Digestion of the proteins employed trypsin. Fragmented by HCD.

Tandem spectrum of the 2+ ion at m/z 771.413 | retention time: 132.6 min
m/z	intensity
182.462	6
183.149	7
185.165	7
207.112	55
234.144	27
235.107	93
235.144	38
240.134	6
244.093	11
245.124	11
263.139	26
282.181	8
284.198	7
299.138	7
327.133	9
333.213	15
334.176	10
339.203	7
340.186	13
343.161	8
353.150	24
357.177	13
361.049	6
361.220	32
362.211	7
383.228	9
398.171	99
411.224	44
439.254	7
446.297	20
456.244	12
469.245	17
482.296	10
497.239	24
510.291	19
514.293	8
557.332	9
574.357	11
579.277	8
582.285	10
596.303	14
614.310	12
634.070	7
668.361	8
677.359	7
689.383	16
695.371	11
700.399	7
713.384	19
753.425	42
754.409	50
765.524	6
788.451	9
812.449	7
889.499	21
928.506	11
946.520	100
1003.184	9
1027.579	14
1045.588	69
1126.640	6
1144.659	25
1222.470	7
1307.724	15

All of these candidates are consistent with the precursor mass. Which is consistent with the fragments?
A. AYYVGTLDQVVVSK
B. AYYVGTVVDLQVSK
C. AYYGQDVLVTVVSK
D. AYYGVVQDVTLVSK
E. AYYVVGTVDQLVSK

Answer E: AYYVVGTVDQLVSK.

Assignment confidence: 0.99
Assignments: a2 (207.112); y2 (234.144); b2 (235.107); int. YV-CO (235.144); int. DQ (244.093); int. YV (263.139); int. YY-CO (299.138); int. YY (327.133); y3 (333.213); int. VDQ (343.161); int. DQL (357.177); b3 (398.171); y4 (446.297); int. VDQL (456.244); a4 (469.245); b4 (497.239); y10-H2O++ (514.293); y5-NH3 (557.332); y5 (574.357); b5 (596.303); y6 (689.383); y7 (788.451); y8 (889.499); y9-H2O (928.506); y9 (946.520); y10-H2O (1027.579); y10 (1045.588); y11-H2O (1126.640); y11 (1144.659); y12 (1307.724)